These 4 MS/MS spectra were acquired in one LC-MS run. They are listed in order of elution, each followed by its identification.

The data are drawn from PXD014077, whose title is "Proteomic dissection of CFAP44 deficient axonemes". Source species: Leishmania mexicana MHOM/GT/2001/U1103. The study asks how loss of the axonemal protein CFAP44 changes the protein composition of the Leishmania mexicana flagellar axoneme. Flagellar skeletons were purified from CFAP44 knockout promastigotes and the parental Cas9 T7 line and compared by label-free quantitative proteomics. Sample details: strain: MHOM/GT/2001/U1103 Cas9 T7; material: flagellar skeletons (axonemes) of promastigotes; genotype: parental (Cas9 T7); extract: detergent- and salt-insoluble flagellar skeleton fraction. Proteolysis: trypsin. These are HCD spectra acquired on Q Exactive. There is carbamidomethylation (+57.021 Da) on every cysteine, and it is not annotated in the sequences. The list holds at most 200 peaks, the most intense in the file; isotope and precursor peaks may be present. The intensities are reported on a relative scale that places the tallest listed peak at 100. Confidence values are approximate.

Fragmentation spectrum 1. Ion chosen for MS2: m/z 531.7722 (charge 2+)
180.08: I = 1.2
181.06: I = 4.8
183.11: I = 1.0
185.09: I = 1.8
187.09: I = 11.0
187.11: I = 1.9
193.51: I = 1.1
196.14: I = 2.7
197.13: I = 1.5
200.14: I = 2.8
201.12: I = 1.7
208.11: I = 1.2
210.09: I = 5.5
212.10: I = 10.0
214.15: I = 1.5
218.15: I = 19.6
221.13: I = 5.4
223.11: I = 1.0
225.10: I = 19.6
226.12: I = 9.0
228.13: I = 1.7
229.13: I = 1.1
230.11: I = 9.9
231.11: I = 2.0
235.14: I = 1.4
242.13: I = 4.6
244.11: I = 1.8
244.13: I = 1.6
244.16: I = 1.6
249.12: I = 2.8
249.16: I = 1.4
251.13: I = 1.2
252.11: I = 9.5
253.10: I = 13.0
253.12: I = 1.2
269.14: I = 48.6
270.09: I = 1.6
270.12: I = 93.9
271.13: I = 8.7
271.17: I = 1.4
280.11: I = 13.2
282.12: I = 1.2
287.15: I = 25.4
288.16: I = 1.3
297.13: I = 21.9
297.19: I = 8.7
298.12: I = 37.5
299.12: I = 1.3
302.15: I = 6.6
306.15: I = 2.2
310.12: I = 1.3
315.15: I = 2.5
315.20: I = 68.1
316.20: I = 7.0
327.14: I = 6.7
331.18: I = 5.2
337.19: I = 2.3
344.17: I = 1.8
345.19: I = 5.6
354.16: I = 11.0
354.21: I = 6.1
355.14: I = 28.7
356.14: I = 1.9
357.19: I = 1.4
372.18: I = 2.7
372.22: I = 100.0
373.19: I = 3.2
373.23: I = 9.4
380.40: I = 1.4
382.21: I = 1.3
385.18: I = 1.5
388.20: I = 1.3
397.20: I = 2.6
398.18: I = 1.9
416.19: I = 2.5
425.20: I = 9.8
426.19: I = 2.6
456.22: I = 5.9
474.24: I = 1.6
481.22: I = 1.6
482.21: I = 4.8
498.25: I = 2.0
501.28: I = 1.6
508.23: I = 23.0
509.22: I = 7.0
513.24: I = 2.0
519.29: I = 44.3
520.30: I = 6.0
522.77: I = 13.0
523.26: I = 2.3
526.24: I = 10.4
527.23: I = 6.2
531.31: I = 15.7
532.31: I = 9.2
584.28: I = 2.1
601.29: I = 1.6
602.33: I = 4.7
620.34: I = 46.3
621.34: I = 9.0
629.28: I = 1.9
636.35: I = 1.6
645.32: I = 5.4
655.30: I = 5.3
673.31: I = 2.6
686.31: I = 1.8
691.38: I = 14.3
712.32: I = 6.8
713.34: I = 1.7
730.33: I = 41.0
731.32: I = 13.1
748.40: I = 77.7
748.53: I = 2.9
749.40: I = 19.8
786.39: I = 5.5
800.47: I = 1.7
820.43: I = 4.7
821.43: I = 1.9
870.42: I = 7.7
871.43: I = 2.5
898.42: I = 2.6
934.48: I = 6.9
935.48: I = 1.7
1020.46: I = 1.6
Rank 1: QWGATFGPAK
Estimated probability: 0.99
Monoisotopic mass: 1061.5294 Da
Error: +0.4 ppm
Intensity explained: 63%
Bond coverage: 8 of 9
Peak assignments: y4 372.22; y8 748.40; y3 315.20; y6 620.34; y5 519.29; b7-H2O 730.33; b2-NH3 298.12; b3-NH3 355.14; a2 287.15; b2-H2O 297.13; y8 isotope 749.40; y2 218.15; y7 691.38; b7-H2O isotope 731.32; precursor-H2O++ 522.77; b3-H2O 354.16; b5-H2O 526.24; int. GAT-H2O 212.10; int. GAT 230.11; b4-H2O 425.20; y4 isotope 373.23; int. GPA 226.12; y6 isotope 621.34; y3-H2O 297.19; y3 isotope 316.20; y9 934.48; int. FGP 302.15; b5-NH3 527.23; y4-H2O 354.21; y5 isotope 520.30; int. TF-CO 221.13; y6-H2O 602.33; int. FGPA 373.19; int. TF 249.12; y2-H2O 200.14; b6-H2O 673.31; b9-H2O 898.42; int. WGAT 416.19; b2 315.15; y7-H2O++ 337.19; precursor-H2O++ isotope 523.26; int. TFG 306.15; int. TF-H2O 231.11; b3-NH3 isotope 356.14; int. WG 244.11; a3 344.17; y9 isotope 935.48; y2-NH3 201.12; b2-NH3 isotope 299.12

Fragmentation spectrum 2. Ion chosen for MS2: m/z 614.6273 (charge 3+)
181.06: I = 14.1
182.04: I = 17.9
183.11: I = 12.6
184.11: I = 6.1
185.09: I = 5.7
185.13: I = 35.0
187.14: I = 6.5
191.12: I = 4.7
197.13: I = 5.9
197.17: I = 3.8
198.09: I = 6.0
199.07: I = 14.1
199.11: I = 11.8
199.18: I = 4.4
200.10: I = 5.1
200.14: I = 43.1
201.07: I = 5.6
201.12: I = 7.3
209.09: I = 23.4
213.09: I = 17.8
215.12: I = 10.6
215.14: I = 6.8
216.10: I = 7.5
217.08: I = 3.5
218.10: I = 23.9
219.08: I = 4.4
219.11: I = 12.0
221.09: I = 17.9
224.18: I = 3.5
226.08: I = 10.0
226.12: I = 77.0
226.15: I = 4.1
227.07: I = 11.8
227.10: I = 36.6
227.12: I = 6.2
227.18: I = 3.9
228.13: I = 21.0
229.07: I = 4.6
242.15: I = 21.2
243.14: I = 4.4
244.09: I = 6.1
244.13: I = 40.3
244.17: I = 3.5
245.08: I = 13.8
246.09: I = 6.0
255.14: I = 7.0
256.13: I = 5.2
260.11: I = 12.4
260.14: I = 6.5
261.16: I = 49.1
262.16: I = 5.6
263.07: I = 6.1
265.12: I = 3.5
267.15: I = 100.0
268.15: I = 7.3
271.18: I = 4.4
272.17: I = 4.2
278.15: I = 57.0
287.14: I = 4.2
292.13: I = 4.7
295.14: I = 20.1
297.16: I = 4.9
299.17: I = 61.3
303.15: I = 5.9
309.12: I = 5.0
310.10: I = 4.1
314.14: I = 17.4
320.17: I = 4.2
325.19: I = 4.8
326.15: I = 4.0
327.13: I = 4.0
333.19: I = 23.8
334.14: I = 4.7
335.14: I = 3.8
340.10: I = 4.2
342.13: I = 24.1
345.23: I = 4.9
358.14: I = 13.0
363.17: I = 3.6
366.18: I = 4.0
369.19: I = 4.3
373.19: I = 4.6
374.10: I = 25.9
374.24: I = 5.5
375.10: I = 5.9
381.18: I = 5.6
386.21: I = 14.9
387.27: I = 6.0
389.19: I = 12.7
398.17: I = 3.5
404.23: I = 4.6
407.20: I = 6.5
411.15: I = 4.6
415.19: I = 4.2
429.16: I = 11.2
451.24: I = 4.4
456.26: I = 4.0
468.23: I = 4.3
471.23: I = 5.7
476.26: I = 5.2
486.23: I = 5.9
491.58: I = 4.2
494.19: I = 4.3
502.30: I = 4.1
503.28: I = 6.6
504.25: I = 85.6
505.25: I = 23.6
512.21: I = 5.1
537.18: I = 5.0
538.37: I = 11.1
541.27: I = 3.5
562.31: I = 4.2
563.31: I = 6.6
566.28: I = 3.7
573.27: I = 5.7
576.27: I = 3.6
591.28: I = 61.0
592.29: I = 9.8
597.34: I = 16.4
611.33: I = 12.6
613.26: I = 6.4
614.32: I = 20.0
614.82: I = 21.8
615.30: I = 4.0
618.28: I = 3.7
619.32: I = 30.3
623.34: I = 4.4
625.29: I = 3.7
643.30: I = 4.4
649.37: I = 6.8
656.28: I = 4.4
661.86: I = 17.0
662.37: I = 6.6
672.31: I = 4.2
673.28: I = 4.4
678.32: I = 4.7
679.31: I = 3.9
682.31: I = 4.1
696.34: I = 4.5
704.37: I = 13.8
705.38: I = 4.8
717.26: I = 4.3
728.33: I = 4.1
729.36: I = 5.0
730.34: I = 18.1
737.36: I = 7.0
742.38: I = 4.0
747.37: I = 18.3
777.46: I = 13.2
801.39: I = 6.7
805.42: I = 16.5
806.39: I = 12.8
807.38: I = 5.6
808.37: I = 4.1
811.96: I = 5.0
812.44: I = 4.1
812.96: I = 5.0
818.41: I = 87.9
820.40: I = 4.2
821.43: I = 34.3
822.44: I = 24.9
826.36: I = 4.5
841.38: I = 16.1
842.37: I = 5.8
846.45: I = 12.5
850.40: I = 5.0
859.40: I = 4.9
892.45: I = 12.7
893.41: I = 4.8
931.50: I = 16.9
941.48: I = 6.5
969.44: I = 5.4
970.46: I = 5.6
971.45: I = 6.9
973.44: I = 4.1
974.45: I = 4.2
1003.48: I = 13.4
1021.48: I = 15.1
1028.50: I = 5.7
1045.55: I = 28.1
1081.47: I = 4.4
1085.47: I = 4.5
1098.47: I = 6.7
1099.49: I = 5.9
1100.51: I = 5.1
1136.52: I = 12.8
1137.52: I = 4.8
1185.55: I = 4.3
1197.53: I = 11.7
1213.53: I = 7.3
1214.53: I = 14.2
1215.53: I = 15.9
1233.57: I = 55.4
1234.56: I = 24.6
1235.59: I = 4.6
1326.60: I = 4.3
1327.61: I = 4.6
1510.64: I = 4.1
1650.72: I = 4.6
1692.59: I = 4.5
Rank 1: FFADKPDESTLSPEMK
Estimated probability: 0.99
Monoisotopic mass: 1840.8553 Da
Error: +2.6 ppm
Intensity explained: 27%
Bond coverage: 12 of 15
Peak assignments: a2 267.15; y4 504.25; y5 591.28; y2 278.15; y11 1233.57; int. PDE 342.13; y4 isotope 505.25; b2 295.14; y13-NH3++ 730.34; int. SPE 314.14; y7 805.42; y9 1021.48; y6 704.37; y9-H2O 1003.48; int. PEM 358.14; y10 1136.52; y3-H2O 389.19; y8 892.45; int. PDES 429.16; y5 isotope 592.29; a2 isotope 268.15; y3 407.20; y2-H2O 260.14; y4-H2O 486.23; y5-H2O 573.27; y6 isotope 705.38; y10 isotope 1137.52; int. FAD 334.14; int. PDESTL 643.30; y5-H2O++ 287.14; b3 366.18

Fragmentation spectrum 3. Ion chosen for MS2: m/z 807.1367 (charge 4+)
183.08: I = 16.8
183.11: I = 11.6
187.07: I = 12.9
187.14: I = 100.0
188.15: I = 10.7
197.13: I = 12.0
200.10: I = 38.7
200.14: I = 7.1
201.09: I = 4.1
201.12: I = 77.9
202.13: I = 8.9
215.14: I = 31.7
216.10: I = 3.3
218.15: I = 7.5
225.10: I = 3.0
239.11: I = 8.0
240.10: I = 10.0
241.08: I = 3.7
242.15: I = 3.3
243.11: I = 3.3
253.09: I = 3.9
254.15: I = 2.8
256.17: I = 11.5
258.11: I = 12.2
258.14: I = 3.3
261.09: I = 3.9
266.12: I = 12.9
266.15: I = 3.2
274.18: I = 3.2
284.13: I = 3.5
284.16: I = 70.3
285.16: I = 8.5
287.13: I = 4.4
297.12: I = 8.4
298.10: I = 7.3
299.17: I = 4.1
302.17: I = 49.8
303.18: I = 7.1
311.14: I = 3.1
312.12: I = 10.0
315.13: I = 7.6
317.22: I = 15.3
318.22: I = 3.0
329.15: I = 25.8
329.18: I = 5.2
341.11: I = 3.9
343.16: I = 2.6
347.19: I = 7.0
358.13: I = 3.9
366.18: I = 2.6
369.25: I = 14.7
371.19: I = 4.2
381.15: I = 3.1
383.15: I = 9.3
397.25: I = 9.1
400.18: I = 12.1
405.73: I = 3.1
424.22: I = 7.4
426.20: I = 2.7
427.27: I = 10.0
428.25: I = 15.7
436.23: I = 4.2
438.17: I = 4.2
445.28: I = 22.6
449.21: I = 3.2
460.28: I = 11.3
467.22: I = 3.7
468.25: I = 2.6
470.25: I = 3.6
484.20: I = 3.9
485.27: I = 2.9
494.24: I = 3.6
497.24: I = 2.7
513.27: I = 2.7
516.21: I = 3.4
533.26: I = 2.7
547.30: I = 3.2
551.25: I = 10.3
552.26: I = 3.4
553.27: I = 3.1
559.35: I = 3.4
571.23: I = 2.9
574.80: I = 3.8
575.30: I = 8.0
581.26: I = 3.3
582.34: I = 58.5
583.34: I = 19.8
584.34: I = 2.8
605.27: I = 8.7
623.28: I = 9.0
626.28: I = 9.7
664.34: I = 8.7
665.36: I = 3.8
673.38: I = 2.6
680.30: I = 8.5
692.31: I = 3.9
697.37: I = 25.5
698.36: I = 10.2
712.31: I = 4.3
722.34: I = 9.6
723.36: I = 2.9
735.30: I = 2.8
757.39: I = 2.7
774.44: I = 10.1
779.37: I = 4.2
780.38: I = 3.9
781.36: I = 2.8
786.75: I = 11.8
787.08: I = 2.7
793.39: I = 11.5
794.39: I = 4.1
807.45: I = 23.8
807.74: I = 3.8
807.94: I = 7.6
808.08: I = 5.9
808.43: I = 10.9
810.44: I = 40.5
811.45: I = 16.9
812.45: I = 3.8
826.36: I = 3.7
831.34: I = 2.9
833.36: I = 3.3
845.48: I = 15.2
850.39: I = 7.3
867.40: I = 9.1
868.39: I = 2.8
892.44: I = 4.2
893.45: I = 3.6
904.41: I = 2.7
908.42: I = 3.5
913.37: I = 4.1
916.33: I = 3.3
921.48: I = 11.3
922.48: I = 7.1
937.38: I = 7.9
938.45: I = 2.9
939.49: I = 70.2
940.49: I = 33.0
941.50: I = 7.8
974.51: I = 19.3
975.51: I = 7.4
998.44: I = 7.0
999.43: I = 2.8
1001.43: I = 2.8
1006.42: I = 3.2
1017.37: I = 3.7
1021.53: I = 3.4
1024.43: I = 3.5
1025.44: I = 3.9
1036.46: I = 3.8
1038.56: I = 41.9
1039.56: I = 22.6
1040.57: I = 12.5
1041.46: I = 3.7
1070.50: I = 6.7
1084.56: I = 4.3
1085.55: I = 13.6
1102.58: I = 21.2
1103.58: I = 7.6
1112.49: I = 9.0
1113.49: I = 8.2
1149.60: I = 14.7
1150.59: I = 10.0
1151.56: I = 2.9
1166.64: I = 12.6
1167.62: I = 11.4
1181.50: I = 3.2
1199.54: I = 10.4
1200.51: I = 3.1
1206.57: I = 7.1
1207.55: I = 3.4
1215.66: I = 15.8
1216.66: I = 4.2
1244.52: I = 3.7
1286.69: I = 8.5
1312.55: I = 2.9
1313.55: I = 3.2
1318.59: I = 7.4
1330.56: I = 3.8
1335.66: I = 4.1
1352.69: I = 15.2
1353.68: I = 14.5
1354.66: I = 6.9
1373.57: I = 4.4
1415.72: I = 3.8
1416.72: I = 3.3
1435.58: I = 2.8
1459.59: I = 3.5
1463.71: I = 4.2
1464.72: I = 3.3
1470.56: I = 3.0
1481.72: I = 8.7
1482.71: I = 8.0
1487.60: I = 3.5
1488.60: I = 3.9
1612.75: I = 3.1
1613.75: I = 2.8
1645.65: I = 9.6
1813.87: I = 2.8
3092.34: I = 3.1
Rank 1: SLTLSAQNDITHMNSMEGEQVELDHQGIK
Estimated probability: 0.90
Monoisotopic mass: 3224.5078 Da
Error: +3.1 ppm
Intensity explained: 57%
Bond coverage: 12 of 28
Peak assignments: int. LT-CO 187.14; b2 201.12; b3-H2O 284.16; y8 939.49; y5 582.34; b3 302.17; y9 1038.56; y7 810.44; int. AQ 200.10; y8 isotope 940.49; int. LT 215.14; y6 697.37; y4 445.28; y9 isotope 1039.56; y5 isotope 583.34; y7 isotope 811.45; y4-NH3 428.25; y3 317.22; y10-NH3 1149.60; int. EG 187.07; int. HQ 266.12; y9 2nd isotope 1040.57; int. EQ 258.11; int. LT-H2O 197.13; b2-H2O 183.11; y8-H2O 921.48; int. LT-CO isotope 188.15; b22-H2O++ 1199.54; int. EQ-H2O 240.10; y4-H2O 427.27; b4-H2O 397.25; b2 isotope 202.13; y13 1481.72; b3-H2O isotope 285.16; int. GEQ-H2O 297.12; int. TH 239.11; y10-NH3++ 575.30; y8 2nd isotope 941.50; int. GEQ 315.13; y23-NH3++ 1318.59; b3 isotope 303.18; y8-H2O isotope 922.48; int. SAQ 287.13; int. DHQG 438.17; y13-H2O 1463.71; int. HQGI 436.23; int. QGI 299.17; y12-NH3 1335.66; int. THMN 484.20; int. DH 253.09; int. QND 358.13; int. ME 261.09; y10-H2O++ 574.80; y18++ 1041.46; int. DITH 467.22; int. LDHQ 494.24; y8++ 470.25; y9-NH3 1021.53; int. QN 243.11; y13-H2O isotope 1464.72; a3 274.18; int. DHQ 381.15; y14 1612.75; y7++ 405.73; int. DH-CO 225.10; y3 isotope 318.22; y14 isotope 1613.75; int. NDI 343.16; int. LDH 366.18

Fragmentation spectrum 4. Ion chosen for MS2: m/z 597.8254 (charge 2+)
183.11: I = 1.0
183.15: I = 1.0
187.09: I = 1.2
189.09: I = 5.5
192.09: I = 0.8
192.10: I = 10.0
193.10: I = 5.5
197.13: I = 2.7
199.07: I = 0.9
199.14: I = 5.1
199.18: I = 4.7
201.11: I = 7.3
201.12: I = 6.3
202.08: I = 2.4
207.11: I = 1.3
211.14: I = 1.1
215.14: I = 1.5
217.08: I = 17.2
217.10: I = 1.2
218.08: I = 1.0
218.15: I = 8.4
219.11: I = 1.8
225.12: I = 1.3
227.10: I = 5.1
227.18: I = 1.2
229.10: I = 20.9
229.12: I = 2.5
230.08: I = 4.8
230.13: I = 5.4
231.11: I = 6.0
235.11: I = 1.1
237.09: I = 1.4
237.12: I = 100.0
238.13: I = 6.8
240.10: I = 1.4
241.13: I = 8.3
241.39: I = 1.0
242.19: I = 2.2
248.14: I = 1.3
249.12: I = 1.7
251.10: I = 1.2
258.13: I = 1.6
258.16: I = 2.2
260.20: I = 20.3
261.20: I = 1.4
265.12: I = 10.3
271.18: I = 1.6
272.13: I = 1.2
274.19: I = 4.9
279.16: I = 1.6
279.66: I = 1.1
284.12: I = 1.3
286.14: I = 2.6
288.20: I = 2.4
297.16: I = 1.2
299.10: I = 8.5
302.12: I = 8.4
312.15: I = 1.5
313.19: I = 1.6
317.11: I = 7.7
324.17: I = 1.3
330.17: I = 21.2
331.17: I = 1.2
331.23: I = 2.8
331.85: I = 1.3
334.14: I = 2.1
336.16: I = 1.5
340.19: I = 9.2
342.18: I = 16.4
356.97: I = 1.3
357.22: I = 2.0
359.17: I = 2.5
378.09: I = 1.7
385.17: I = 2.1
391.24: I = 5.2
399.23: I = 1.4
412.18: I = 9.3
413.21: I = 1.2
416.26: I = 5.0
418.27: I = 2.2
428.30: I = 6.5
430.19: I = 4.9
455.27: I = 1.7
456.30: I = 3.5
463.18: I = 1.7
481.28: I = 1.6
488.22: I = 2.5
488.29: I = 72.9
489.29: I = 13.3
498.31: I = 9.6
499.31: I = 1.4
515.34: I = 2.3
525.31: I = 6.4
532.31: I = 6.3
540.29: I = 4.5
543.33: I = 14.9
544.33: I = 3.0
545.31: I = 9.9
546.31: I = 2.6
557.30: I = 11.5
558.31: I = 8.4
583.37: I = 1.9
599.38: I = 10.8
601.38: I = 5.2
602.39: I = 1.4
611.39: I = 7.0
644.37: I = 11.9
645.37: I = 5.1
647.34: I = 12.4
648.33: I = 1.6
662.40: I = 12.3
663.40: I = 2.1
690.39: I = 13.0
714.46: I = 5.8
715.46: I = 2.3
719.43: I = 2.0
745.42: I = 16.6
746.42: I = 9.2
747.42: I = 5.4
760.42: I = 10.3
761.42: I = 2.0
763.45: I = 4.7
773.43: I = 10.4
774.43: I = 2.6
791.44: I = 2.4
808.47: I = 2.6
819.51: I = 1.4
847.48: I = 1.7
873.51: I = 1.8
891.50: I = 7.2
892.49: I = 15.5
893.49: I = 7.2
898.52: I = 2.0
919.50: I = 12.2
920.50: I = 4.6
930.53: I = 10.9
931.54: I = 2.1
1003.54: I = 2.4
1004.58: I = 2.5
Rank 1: TYSELLPMLK
Estimated probability: 0.99
Monoisotopic mass: 1193.6366 Da
Error: -0.3 ppm
Intensity explained: 36%
Bond coverage: 6 of 9
Peak assignments: a2 237.12; y4 488.29; int. SEL 330.17; y2 260.20; int. LPM 342.18; y4 isotope 489.29; y8 930.53; b2 265.12; a2 isotope 238.13; y6 714.46; y3 391.24; y5 601.38; y6 isotope 715.46; y2-H2O 242.19; y8 isotope 931.54; b3-H2O 334.14; int. LLPM 455.27; b4-H2O 463.18; int. SEL-H2O 312.15; y2 isotope 261.20; int. SEL isotope 331.17
Further peaks fit a co-eluting peptide: TRVVSFTQLIDNSIAK [z=3] - y2 218.15; b2 258.16; y3 331.23; b3 357.22; y4 418.27; y5 532.31; b5 543.33; y6 647.34; b6 690.39; y7 760.42; b7 791.44; b8 919.50